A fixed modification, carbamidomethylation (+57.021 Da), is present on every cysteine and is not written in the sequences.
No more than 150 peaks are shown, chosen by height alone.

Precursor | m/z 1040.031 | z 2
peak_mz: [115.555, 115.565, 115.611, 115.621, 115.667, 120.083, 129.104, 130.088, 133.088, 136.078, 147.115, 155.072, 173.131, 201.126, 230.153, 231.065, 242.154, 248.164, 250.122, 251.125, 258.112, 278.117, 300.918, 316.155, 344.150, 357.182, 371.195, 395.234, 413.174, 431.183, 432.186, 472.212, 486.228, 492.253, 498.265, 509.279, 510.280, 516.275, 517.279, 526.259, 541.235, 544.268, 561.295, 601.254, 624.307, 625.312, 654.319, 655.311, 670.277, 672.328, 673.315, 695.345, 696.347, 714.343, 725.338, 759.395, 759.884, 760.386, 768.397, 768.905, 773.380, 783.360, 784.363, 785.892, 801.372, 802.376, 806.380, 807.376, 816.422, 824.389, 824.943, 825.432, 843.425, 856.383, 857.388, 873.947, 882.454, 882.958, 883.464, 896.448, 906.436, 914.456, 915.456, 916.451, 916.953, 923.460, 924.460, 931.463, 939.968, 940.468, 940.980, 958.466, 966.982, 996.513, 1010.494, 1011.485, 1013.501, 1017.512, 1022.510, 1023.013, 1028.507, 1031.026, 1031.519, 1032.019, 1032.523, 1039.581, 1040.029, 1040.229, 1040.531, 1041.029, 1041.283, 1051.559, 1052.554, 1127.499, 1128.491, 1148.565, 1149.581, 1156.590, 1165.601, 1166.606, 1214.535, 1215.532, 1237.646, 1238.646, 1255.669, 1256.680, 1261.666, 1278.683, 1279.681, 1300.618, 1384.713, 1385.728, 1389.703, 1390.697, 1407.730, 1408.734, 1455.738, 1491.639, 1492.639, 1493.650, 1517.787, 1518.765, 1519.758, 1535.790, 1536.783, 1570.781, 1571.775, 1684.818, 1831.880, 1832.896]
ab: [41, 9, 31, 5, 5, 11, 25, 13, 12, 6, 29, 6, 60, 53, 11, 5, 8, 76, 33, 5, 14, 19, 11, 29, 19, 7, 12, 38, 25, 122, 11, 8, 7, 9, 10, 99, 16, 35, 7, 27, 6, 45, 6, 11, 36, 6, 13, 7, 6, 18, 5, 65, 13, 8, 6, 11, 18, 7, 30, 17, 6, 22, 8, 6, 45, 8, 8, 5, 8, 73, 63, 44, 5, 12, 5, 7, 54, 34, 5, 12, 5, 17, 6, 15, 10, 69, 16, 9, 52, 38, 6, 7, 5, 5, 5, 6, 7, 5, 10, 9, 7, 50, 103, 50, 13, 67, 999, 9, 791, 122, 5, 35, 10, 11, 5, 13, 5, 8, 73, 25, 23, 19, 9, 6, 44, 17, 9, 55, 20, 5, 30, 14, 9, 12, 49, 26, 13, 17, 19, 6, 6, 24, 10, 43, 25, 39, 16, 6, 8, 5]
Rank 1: SIDDIQELNKVEADNFTK (firm)
Calculated monoisotopic mass: 2078.0168 Da
Share of listed intensity explained: 89%
Bond coverage: 17 of 17
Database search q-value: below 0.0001
Source protein: Helix-turn-helix transcriptional regulator (CKN69_05805, A0A2R8A313)
Residues: 177-194
Order taken from the database: none
Fragment matches: 120.083 is imm. F, 129.104 is y1-H2O, 130.088 is y1-NH3, 147.115 is y1, 173.131 is a2, 201.126 is b2, 230.153 is y2-H2O, 231.065 is DD internal, 242.154 is IQ internal, 248.164 is y2, 258.112 is QE internal, 316.155 is b3, 344.150 is IDD internal, 357.182 is DIQ internal, 371.195 is IQE internal, 395.234 is y3, 413.174 is b4-H2O, 431.183 is b4, 432.186 is b4 M+1, 472.212 is DDIQ internal, 486.228 is DIQE internal, 492.253 is y4-NH3, 509.279 is y4, 510.280 is y4 M+1, 516.275 is a5, 517.279 is a5 M+1, 526.259 is b5-H2O, 544.268 is b5, 624.307 is y5, 625.312 is y5 M+1, 654.319 is b6-H2O, 672.328 is b6, 695.345 is y6, 696.347 is y6 M+1, 759.395 is y13-H2O(2+), 759.884 is y13-NH3(2+), 760.386 is y13-NH3(2+) M+1, 768.397 is y13(2+), 768.905 is y13(2+) M+1, 773.380 is a7, 783.360 is b7-H2O, 784.363 is b7-H2O M+1, 785.892 is b14(2+), 801.372 is b7, 802.376 is b7 M+1, 806.380 is y7-H2O, 807.376 is y7-H2O M+1, 816.422 is y14-NH3(2+), 824.389 is y7, 824.943 is y14(2+), 873.947 is y15-NH3(2+), 882.454 is y15(2+), 882.958 is y15(2+) M+1, 883.464 is y15(2+) M+2, 896.448 is b8-H2O, 906.436 is y8-NH3, 914.456 is b8, 915.456 is b8 M+1, 916.451 is b16(2+), 916.953 is b16(2+) M+1, 923.460 is y8, 924.460 is y8 M+1, 931.463 is y16-NH3(2+), 939.968 is y16(2+), 940.468 is y16(2+) M+1, 958.466 is b17-NH3(2+), 966.982 is b17(2+), 996.513 is y17(2+), 1010.494 is b9-H2O, 1011.485 is b9-NH3, 1028.507 is b9, 1031.026 is prec-H2O(2+), 1031.519 is prec-NH3(2+), 1032.019 is prec-NH3(2+) M+1, 1032.523 is prec-NH3(2+) M+2, 1040.029 is prec(2+), 1040.531 is prec(2+) M+1, 1041.029 is prec(2+) M+2, 1051.559 is y9, 1052.554 is y9 M+1, 1148.565 is y10-NH3, 1156.590 is b10, 1165.601 is y10, 1166.606 is y10 M+1, 1255.669 is b11, 1256.680 is b11 M+1, 1261.666 is y11-NH3, 1278.683 is y11, 1279.681 is y11 M+1, 1384.713 is b12, 1385.728 is b12 M+1, 1390.697 is y12-NH3, 1407.730 is y12, 1408.734 is y12 M+1, 1455.738 is b13, 1517.787 is y13-H2O, 1518.765 is y13-NH3, 1519.758 is y13-NH3 M+1, 1535.790 is y13, 1536.783 is y13 M+1, 1570.781 is b14, 1571.775 is b14 M+1, 1684.818 is b15, 1831.880 is b16, 1832.896 is b16 M+1

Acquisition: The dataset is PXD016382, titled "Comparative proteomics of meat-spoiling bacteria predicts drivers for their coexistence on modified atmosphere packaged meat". Experimental condition: material: bacterial cells; medium: meat simulation medium; time: exponential growth phase. Protease: trypsin. The instrument was Q Exactive HF-X, and the fragmentation method was HCD.